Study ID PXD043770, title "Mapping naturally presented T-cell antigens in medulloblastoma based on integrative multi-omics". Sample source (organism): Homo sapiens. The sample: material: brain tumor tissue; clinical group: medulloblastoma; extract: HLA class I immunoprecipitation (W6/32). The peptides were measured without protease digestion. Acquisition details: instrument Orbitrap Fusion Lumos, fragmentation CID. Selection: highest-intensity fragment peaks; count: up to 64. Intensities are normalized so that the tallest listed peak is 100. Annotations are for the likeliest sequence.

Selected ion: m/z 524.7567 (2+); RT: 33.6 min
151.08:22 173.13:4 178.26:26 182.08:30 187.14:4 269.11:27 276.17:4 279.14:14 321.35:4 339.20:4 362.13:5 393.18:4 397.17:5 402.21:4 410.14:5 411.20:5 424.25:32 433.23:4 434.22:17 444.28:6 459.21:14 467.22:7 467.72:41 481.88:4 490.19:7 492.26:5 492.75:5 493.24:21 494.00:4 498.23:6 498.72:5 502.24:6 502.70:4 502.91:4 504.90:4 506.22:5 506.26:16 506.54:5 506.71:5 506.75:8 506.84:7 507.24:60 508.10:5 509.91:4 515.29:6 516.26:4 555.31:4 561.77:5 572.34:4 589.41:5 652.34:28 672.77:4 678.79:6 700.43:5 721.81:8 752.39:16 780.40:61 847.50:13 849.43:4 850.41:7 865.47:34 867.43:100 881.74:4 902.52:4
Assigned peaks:
182.08	y1
269.11	y2
397.17	y3
339.20	b3
652.34	b6
780.40	b7
867.43	b8
506.26	b5-H2O
849.43	b8-H2O
850.41	b8-NH3
411.20	int PQGQ
ID: IPQGQQQSY
Posterior probability: 98%
Elemental formula: C45H69N13O16; Theoretical neutral mass: 1047.4985 Da; Precursor error: +0.3 ppm; Explained intensity: 36%; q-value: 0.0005; Source protein: Transcriptional regulator QRICH1 (QRICH1, Q2TAL8)